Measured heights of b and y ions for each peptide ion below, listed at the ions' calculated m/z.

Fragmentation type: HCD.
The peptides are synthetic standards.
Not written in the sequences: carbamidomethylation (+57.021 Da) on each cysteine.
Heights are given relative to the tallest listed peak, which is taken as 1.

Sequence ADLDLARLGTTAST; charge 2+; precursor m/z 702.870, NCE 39
m/z: 120.066 I: 1.00 id: y1
m/z: 207.098 I: 0.93 id: y2
m/z: 187.071 I: 0.91 id: b2
m/z: 415.182 I: 0.75 id: b4
m/z: 300.155 I: 0.51 id: b3
m/z: 877.474 I: 0.48 id: y9
m/z: 755.405 I: 0.41 id: b7
m/z: 990.558 I: 0.33 id: y10
m/z: 1105.585 I: 0.31 id: y11
m/z: 806.437 I: 0.24 id: y8
m/z: 528.266 I: 0.17 id: b5
m/z: 925.510 I: 0.17 id: b9
m/z: 1127.605 I: 0.16 id: b11
m/z: 1026.558 I: 0.14 id: b10
m/z: 1198.643 I: 0.09 id: b12
m/z: 868.489 I: 0.07 id: b8
m/z: 1218.669 I: 0.05 id: y12
m/z: 278.135 I: 0.03 id: y3
m/z: 378.206 I: 0.03 id: b7^2
m/z: 650.336 I: 0.01 id: y7
m/z: 379.182 I: 0.01 id: y4
m/z: 1285.675 I: 0.01 id: b13
m/z: 1333.696 I: 0.01 id: y13

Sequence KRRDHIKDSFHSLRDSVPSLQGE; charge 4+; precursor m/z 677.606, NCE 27
m/z: 693.372 I: 1.00 id: b17^3
m/z: 792.428 I: 0.94 id: b20^3
m/z: 754.733 I: 0.78 id: b19^3
m/z: 835.114 I: 0.68 id: b21^3
m/z: 205.082 I: 0.65 id: y2
m/z: 148.060 I: 0.54 id: y1
m/z: 672.345 I: 0.42 id: y18^3
m/z: 951.471 I: 0.24 id: y17^2
m/z: 525.302 I: 0.24 id: b8^2
m/z: 630.309 I: 0.20 id: y6
m/z: 854.121 I: 0.19 id: b22^3
m/z: 631.338 I: 0.17 id: b15^3
m/z: 333.140 I: 0.15 id: y3
m/z: 278.669 I: 0.09 id: b4^2
m/z: 660.349 I: 0.09 id: b16^3
m/z: 503.267 I: 0.07 id: b12^3
m/z: 467.788 I: 0.07 id: b7^2
m/z: 725.723 I: 0.07 id: b18^3
m/z: 474.257 I: 0.06 id: b11^3
m/z: 553.609 I: 0.06 id: y15^3

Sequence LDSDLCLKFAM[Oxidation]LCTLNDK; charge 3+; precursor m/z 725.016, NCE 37
m/z: 229.118 I: 1.00 id: b2
m/z: 376.183 I: 0.64 id: y3
m/z: 147.113 I: 0.47 id: y1
m/z: 262.140 I: 0.46 id: y2
m/z: 750.345 I: 0.38 id: y6
m/z: 590.314 I: 0.34 id: y5
m/z: 431.177 I: 0.29 id: b4
m/z: 316.150 I: 0.27 id: b3
m/z: 489.267 I: 0.25 id: y4
m/z: 863.429 I: 0.24 id: y7
m/z: 1228.570 I: 0.13 id: y10
m/z: 815.393 I: 0.12 id: y13^2
m/z: 1469.749 I: 0.08 id: y12

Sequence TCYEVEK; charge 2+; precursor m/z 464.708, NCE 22
m/z: 667.330 I: 1.00 id: y5
m/z: 262.086 I: 0.46 id: b2
m/z: 147.113 I: 0.34 id: y1
m/z: 414.184 I: 0.21 id: y6^2
m/z: 827.360 I: 0.16 id: y6
m/z: 504.266 I: 0.11 id: y4
m/z: 375.224 I: 0.08 id: y3
m/z: 276.155 I: 0.06 id: y2
m/z: 554.192 I: 0.04 id: b4
m/z: 653.260 I: 0.02 id: b5

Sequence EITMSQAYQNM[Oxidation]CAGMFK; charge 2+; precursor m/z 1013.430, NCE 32
m/z: 344.182 I: 1.00 id: b3
m/z: 1265.511 I: 0.74 id: y10
m/z: 713.311 I: 0.63 id: y6
m/z: 482.243 I: 0.61 id: y4
m/z: 974.389 I: 0.61 id: y8
m/z: 294.181 I: 0.58 id: y2
m/z: 1336.548 I: 0.57 id: y11
m/z: 1102.448 I: 0.56 id: y9
m/z: 860.346 I: 0.43 id: y7
m/z: 553.280 I: 0.42 id: y5
m/z: 243.134 I: 0.40 id: b2
m/z: 147.113 I: 0.33 id: y1
m/z: 761.350 I: 0.14 id: b7
m/z: 425.222 I: 0.13 id: y3

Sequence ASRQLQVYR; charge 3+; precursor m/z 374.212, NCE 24
m/z: 437.251 I: 1.00 id: y3
m/z: 525.296 I: 0.63 id: y8^2
m/z: 338.182 I: 0.43 id: y2
m/z: 565.309 I: 0.41 id: y4
m/z: 443.236 I: 0.34 id: b4
m/z: 556.320 I: 0.31 id: b5
m/z: 481.780 I: 0.23 id: y7^2
m/z: 175.119 I: 0.16 id: y1
m/z: 684.379 I: 0.15 id: b6
m/z: 278.664 I: 0.11 id: b5^2
m/z: 473.759 I: 0.08 id: b8^2
m/z: 315.178 I: 0.08 id: b3
m/z: 342.693 I: 0.07 id: b6^2
m/z: 222.122 I: 0.06 id: b4^2
m/z: 159.076 I: 0.04 id: b2
m/z: 219.129 I: 0.03 id: y3^2
m/z: 678.393 I: 0.03 id: y5
m/z: 158.092 I: 0.02 id: b3^2
m/z: 339.700 I: 0.01 id: y5^2
m/z: 806.452 I: 0.01 id: y6
m/z: 169.595 I: 0.01 id: y2^2
m/z: 783.447 I: 0.01 id: b7

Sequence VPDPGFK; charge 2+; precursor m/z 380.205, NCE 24
m/z: 330.671 I: 1.00 id: y6^2
m/z: 660.335 I: 0.53 id: y6
m/z: 448.255 I: 0.37 id: y4
m/z: 563.282 I: 0.09 id: y5
m/z: 312.155 I: 0.07 id: b3
m/z: 197.128 I: 0.04 id: b2
m/z: 147.113 I: 0.04 id: y1
m/z: 613.298 I: 0.01 id: b6
m/z: 282.145 I: 0.01 id: y5^2

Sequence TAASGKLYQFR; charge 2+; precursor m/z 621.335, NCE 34
m/z: 175.119 I: 1.00 id: y1
m/z: 173.092 I: 0.89 id: b2
m/z: 726.393 I: 0.69 id: y5
m/z: 535.293 I: 0.65 id: y9^2
m/z: 613.309 I: 0.56 id: y4
m/z: 998.542 I: 0.53 id: y8
m/z: 911.510 I: 0.44 id: y7
m/z: 499.775 I: 0.39 id: y8^2
m/z: 1069.579 I: 0.35 id: y9
m/z: 244.129 I: 0.34 id: b3
m/z: 570.812 I: 0.31 id: y10^2
m/z: 456.259 I: 0.14 id: y7^2

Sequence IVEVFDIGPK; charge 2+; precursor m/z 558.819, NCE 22
m/z: 904.477 I: 1.00 id: y8
m/z: 213.160 I: 0.80 id: b2
m/z: 676.366 I: 0.24 id: y6
m/z: 775.435 I: 0.22 id: y7
m/z: 342.202 I: 0.22 id: b3
m/z: 1003.546 I: 0.09 id: y9
m/z: 441.271 I: 0.08 id: b4
m/z: 502.277 I: 0.07 id: y9^2
m/z: 301.187 I: 0.06 id: y3
m/z: 414.271 I: 0.05 id: y4
m/z: 529.298 I: 0.05 id: y5
m/z: 452.742 I: 0.04 id: y8^2
m/z: 338.687 I: 0.02 id: y6^2
m/z: 244.166 I: 0.01 id: y2
m/z: 703.366 I: 0.01 id: b6
m/z: 588.339 I: 0.01 id: b5
m/z: 816.450 I: 0.01 id: b7
m/z: 873.472 I: 0.01 id: b8
m/z: 388.221 I: 0.01 id: y7^2
m/z: 147.113 I: 0.01 id: y1
m/z: 970.524 I: 0.01 id: b9